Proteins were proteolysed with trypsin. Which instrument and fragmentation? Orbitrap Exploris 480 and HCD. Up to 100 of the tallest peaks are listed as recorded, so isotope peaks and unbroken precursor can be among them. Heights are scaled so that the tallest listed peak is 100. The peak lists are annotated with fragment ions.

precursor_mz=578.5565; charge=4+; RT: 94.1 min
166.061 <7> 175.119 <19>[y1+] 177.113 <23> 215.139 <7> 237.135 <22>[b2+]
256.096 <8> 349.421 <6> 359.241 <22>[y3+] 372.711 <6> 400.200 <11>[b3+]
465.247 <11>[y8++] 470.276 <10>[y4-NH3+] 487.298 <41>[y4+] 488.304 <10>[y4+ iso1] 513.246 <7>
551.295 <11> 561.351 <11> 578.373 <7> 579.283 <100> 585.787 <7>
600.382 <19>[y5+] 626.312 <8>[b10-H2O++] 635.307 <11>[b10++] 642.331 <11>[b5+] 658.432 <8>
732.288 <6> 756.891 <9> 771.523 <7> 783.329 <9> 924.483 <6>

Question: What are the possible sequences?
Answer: VHYLEQQNKEIEAEIQALR
Chance of being right: 0.99

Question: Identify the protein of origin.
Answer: Neurofilament medium polypeptide (Nefm, P08553), residues 117 to 135.

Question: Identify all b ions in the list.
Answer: b2, b3, b5 and b10.

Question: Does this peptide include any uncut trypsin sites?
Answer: Yes; the enzyme missed 1, after K9.